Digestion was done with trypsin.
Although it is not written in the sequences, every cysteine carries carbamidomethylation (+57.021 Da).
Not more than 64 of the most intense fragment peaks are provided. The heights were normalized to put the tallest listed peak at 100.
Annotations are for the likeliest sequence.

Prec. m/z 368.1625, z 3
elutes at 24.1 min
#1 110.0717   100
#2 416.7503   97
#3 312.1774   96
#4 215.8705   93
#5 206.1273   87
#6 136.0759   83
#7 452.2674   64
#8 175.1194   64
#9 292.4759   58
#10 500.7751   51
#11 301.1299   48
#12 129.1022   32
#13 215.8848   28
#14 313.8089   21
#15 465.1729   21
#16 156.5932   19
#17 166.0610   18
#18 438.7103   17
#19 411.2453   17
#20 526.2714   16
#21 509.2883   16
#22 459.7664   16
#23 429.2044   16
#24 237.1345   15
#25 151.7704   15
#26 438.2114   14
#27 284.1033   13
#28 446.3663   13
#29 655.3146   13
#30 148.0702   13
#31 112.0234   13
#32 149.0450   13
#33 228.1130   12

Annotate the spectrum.
imm(H) 110.0717; imm(Y) 136.0759; y(2)²⁺ 156.5932; y(1) 175.1194; y(3)²⁺ 206.1273; int. VH 237.1345; b(2) 301.1299; y(2) 312.1774; y(7)³⁺ 313.8089; y(3) 411.2453; y(4) 526.2714; y(5) 655.3146

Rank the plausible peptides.
#1 YHM(ox)EDVHR	0.99